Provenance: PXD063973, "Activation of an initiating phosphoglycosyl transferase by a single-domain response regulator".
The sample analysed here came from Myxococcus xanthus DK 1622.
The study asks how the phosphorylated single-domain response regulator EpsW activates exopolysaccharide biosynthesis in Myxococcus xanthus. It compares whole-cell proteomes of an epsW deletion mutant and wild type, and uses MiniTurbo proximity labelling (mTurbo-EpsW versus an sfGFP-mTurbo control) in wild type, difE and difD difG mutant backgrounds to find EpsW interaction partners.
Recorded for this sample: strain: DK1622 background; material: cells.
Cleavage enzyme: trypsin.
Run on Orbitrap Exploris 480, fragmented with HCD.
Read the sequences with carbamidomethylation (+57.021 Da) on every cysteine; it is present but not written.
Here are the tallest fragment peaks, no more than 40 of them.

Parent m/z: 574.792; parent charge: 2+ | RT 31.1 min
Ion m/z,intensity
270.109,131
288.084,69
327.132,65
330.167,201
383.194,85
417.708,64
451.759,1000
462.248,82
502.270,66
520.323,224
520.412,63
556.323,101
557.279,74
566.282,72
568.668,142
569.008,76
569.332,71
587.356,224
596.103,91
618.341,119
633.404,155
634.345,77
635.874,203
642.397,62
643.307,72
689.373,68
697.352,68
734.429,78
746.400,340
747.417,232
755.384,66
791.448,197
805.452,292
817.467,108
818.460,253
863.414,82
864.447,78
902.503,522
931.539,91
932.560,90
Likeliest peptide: MDPGDLFVVR (0.85); else something unlisted (0.15)
PTMs: none
Share of listed intensity explained: 39%
Bond coverage: 4 of 9
Protein match: carbonic anhydrase (cynT, Q1D328)
Termini: one end was not made by the enzyme
Stretches of unproven order: M1-D2, G4-D5, F7-R10
What each peak is: 520.323 is y4; 633.404 is y5; 805.452 is y7; 902.503 is y8; 451.759 is y8 2+; 566.282 is prec-NH3 2+; 270.109 is int(DPG)